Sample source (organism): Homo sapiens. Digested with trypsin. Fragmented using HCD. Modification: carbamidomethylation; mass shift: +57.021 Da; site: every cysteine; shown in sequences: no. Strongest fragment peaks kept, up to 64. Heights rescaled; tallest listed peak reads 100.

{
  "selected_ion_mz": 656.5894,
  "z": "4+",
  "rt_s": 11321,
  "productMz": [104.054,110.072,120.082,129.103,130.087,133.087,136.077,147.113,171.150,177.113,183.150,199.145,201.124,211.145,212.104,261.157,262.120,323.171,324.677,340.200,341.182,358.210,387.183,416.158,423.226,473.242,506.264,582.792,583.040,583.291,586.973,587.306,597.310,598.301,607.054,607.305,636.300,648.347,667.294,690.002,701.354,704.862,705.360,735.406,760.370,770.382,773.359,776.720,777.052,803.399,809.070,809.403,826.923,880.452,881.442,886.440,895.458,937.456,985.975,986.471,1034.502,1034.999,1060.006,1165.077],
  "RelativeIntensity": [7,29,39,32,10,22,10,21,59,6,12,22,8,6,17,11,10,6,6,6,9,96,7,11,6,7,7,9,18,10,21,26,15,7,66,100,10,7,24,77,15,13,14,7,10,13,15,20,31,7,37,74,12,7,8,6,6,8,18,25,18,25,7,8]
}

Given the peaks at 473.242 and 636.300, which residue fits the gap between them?
Gap 163.058: tyrosine (Y), residue mass 163.063.

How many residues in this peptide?
Its length is 23 residues.

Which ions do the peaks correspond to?
147.113 y(1), 261.157 y(2), 358.210 y(3), 473.242 y(4), 636.300 y(5), 773.359 y(6), 387.183 y(6)++, 886.440 y(7), 586.973 y(15)+++, 937.456 y(16)++, 776.720 y(20)+++, 582.792 y(20)++++, 809.070 y(21)+++, 607.054 y(21)++++, 199.145 b(2), 583.291 b(11)++, 129.103 y(1)-H2O, 130.087 y(1)-NH3, 340.200 y(3)-H2O, 341.182 y(3)-NH3, 171.150 a(2), 416.158 HYD internal, 423.226 PPLD internal, 667.294 PPLDED internal, 104.054 imm M, 110.072 imm H, 136.077 imm Y, 583.040 y(20)++++ iso1, 587.306 y(15)+++ iso1, 607.305 y(21)++++ iso1, 777.052 y(20)+++ iso1, 809.403 y(21)+++ iso1

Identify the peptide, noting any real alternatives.
- VVPPLDEDGRSLLSQMLHYDPNK (99%)